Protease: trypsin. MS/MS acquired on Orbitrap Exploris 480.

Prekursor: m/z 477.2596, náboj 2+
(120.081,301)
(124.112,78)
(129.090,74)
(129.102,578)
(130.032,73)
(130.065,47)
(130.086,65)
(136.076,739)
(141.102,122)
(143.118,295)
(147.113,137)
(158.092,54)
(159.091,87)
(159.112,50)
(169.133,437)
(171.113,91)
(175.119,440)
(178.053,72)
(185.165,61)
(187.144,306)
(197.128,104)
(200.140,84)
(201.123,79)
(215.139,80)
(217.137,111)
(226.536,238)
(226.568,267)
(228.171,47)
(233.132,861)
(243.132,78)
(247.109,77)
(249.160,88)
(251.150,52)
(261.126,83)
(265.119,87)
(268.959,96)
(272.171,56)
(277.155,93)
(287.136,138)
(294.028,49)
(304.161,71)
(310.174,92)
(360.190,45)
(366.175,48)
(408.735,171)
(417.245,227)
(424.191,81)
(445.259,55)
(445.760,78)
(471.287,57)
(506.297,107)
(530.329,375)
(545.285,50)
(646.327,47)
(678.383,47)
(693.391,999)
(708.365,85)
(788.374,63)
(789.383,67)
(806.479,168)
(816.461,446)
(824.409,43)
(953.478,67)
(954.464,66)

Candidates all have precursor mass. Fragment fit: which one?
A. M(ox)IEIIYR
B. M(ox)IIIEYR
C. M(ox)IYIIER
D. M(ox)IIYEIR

Chosen: C (M(ox)IYIIER). Counting the matched b and y ions gives 4 for A, 4 for B, 8 for C and 5 for D.

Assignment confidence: 0.99
Peak assignments: Y immonium at 136.08, y1-NH3+ at 158.09, y1+ at 175.12, b2-CH4SO+ at 197.13, int IE-CO at 215.14, a2+ at 233.13, int IE at 243.13, int IY-CO at 249.16, b2+ at 261.13, int IY at 277.16, y2-NH3+ at 287.14, y2+ at 304.16, b3-CH4SO+ at 360.19, y3+ at 417.25, b3+ at 424.19, precursor-CH4SO++ at 445.26, y4+ at 530.33, y5+ at 693.39, y6+ at 806.48